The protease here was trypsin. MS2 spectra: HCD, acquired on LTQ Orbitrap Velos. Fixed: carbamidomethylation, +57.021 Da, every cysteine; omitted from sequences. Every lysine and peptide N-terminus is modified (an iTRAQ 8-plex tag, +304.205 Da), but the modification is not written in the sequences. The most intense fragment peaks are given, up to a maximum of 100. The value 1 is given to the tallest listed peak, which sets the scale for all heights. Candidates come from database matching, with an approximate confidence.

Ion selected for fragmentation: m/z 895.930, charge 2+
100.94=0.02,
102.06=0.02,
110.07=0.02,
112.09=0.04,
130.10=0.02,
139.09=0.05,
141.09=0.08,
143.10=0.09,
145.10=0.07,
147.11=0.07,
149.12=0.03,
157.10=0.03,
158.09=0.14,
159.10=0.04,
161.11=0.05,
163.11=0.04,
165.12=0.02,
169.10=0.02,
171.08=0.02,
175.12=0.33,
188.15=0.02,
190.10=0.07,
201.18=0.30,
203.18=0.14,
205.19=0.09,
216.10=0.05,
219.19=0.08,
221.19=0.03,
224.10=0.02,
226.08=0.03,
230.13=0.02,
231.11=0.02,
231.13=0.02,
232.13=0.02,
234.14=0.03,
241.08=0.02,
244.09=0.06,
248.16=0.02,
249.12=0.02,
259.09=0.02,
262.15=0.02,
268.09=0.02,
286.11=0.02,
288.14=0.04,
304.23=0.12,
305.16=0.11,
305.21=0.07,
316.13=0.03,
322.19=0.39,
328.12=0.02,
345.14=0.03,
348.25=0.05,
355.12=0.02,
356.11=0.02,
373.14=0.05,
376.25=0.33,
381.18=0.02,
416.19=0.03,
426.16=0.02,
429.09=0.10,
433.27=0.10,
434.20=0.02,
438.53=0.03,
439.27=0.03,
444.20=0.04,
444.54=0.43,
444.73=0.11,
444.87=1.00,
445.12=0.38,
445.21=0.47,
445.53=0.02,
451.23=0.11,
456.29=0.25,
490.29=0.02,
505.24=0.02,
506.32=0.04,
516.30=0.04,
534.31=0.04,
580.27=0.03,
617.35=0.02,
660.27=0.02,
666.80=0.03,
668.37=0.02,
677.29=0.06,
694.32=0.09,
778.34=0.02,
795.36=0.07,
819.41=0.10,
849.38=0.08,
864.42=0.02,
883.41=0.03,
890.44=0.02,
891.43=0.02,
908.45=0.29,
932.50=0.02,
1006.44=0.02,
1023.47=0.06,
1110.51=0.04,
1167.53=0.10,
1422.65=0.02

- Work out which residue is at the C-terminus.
  Arginine, R.

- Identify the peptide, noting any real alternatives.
  AGTM[+15.9949]SDLTNEEFR
Confidence: secure
Next best: none close

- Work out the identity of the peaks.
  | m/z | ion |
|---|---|
| 175.12 | y1 |
| 322.19 | y2 |
| 451.23 | y3 |
| 580.27 | y4 |
| 694.32 | y5 |
| 795.36 | y6 |
| 908.45 | y7 |
| 1023.47 | y8 |
| 1110.51 | y9 |
| 376.25 | b1 |
| 433.27 | b2 |
| 534.31 | b3 |
| 883.41 | b6 |
| 158.09 | y1-NH3 |
| 305.16 | y2-NH3 |
| 434.20 | y3-NH3 |
| 677.29 | y5-NH3 |
| 778.34 | y6-NH3 |
| 890.44 | y7-H2O |
| 891.43 | y7-NH3 |
| 1006.44 | y8-NH3 |
| 516.30 | b3-H2O |
| 617.35 | b4-CH4SO |
| 819.41 | b6-CH4SO |
| 932.50 | b7-CH4SO |
| 348.25 | a1 |
| 506.32 | a3 |
| 345.14 | internal TNE |
| 355.12 | internal NEE-H2O |
| 373.14 | internal NEE |
| 444.20 | internal DLTN |
| 102.06 | imm(E) |
| 112.09 | imm(R-NH3) |
| 305.21 | cleaved tag |

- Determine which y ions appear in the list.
  y1, y2, y3, y4, y5, y6, y7, y8 and y9.

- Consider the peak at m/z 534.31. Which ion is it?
  The peak at m/z 534.31 is assigned to b3, which represents the first 3 residues (AGT), charge 1+.